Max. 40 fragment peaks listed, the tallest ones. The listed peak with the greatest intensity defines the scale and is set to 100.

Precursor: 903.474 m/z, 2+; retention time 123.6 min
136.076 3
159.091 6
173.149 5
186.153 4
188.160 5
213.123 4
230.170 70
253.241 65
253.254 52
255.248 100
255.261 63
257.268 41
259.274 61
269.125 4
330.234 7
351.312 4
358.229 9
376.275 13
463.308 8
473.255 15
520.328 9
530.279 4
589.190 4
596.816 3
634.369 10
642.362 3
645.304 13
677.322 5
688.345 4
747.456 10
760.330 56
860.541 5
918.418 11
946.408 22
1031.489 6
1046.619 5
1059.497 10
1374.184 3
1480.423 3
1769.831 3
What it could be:
- [TMT6plex]-QDGDDWILNGSK[TMT6plex] - 99%
Calculated monoisotopic mass: 1804.9361 Da
Intensity explained: 39%
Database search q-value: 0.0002
Species: Mytilus galloprovincialis
Measured neutral mass: 1804.933 Da
Assignments: W immonium at 159.091, cleaved tag at 230.170, a1 at 330.234, b1 at 358.229, y1 at 376.275, y2 at 463.308, b2 at 473.255, y3 at 520.328, b3 at 530.279, y4 at 634.369, b4 at 645.304, y5 at 747.456, b5 at 760.330, y6 at 860.541, a6 at 918.418, b6 at 946.408, y7 at 1046.619, b7 at 1059.497

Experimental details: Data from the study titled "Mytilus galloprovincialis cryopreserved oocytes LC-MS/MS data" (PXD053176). The sample derives from Mytilus galloprovincialis. Sample details: material: oocytes; multiplexed conditions: seawater control, DMSO 1.5 M, ethylene glycol 1.5 M, each cryoprotectant with flash freezing or monitored slow freezing; fraction: 3. The proteins were cleaved with trypsin. For these measurements the instrument was LTQ Orbitrap Elite.